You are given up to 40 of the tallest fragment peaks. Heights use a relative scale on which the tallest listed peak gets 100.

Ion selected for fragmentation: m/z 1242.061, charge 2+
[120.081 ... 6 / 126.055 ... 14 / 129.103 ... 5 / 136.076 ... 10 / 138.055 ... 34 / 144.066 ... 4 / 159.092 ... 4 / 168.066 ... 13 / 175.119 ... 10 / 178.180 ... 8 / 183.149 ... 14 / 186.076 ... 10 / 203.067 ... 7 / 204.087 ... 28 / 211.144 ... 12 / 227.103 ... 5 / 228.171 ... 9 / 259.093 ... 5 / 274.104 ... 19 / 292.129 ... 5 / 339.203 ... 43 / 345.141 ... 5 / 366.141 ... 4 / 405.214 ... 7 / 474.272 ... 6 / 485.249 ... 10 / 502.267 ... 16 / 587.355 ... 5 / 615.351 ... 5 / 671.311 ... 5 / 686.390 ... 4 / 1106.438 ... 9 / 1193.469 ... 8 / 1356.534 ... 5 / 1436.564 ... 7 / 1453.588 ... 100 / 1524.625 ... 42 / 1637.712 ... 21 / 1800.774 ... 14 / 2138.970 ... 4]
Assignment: SDAAPLQYLAPYSGC[Carbamidomethyl]SMGEYFR, 0.99
PTMs: carbamidomethylation on C15 | Formula: C110H159N27O35S2 | Theoretical neutral mass: 2482.0933 Da | Intensity explained: 72% | Measured neutral mass: 2482.107 Da | Order not shown by the fragments: S1-D2, P5-Q7, G14-M17, G18-E19, Y20-F21
Marked peaks:
* 175.119 = y1+
* 485.249 = y3+
* 671.311 = y5+
* 1106.438 = y9+
* 1193.469 = y10+
* 1356.534 = y11+
* 1453.588 = y12+
* 1524.625 = y13+
* 1637.712 = y14+
* 1800.774 = y15+
* 2138.970 = y18+
* 203.067 = b2+
* 274.104 = b3+
* 345.141 = b4+
* 1436.564 = y12-NH3+
* 183.149 = int PL-CO
* 211.144 = int PL
* 292.129 = int QY
* 339.203 = int PLQ
* 405.214 = int LQY
* 502.267 = int PLQY
* 615.351 = int PLQYL
* 686.390 = int PLQYLA
* 120.081 = F immonium
* 136.076 = Y immonium

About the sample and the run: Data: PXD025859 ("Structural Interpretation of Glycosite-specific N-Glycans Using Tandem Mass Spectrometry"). Proteins reduced (DTT), alkylated (iodoacetamide), trypsin digested twice, desalted on C18/HLB; intact glycopeptides enriched by Oasis MAX and/or ZIC-HILIC in different orders; some treated with exoglycosidases; LC-MS/MS on Orbitrap Fusion Lumos with stepped collision energy. Proteolysis: trypsin. The spectra come from Orbitrap Fusion Lumos, and fragmentation was by HCD.